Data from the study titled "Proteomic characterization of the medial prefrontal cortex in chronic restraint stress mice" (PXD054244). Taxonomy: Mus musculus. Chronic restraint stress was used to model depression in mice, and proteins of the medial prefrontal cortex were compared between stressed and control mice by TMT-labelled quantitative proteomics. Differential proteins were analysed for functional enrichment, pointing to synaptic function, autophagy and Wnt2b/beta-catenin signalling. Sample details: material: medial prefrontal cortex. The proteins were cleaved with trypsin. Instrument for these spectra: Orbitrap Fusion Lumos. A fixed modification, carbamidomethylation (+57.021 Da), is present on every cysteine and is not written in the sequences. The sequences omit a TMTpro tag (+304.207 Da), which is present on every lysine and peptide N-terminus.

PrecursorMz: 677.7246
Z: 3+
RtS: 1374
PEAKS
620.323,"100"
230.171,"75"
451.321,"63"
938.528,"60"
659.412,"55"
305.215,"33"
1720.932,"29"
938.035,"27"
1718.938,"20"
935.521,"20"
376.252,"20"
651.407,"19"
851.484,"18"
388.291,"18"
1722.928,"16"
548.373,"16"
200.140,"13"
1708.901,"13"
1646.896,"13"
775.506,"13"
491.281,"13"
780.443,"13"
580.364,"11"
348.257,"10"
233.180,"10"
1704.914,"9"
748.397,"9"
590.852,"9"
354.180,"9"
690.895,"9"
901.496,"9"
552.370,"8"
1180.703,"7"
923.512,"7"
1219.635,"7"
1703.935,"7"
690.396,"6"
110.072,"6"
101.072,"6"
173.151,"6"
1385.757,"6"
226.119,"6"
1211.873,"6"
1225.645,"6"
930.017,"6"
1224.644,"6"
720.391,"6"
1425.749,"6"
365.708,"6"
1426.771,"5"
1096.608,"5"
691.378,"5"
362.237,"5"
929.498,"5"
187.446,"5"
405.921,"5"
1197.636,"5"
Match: GEEGAKAEAEK - high
Monoisotopic mass: 2030.1466 Da; Bond coverage: 9 of 10; From protein: Metallothionein-3 (Mt3, P28184); Residues: 53-63; Protein's organism: Mus musculus
Annotated peaks: y1 451.321 | y2 580.364 | y3 651.407 | y4 780.443 | y5 851.484 | b1 362.237 | b2 491.281 | b3 620.323 | b5 748.397 | b6 1180.703 | b6++ 590.852 | b8++ 690.895 | a5 720.391 | whole tag 305.215